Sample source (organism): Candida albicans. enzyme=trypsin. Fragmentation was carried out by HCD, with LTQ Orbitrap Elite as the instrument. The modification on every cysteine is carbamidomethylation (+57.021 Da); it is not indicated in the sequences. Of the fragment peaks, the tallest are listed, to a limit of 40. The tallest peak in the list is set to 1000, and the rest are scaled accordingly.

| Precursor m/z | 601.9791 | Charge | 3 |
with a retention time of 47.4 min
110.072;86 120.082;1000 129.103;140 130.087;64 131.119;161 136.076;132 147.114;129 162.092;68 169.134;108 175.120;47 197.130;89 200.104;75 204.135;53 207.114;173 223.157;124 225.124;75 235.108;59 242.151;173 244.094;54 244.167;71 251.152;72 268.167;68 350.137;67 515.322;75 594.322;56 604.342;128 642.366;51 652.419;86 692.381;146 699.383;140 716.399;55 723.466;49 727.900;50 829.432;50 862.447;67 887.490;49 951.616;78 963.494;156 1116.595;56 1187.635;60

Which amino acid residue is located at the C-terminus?
The residue is lysine (K).

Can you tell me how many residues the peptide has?
The peptide has 17 residues.

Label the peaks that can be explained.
[(147.114, "y1 +K"), (515.322, "y5"), (887.490, "y8 +KDE"), (1116.595, "y10 +TQ"), (1187.635, "y11 +A"), (594.322, "y11^2"), (692.381, "y13^2 +PV"), (727.900, "y14^2 +A"), (235.108, "b2 +FS"), (350.137, "b3 +D"), (129.103, "y1-H2O"), (130.087, "y1-NH3"), (207.114, "a2"), (169.134, "int. PV-CO"), (197.130, "int. PV"), (268.167, "int. APV"), (120.082, "F immonium")]

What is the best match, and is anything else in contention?
FSDAPVATQKDEPTGIK
P(correct): 0.99
Alternatives: none

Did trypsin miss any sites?
1: after K10.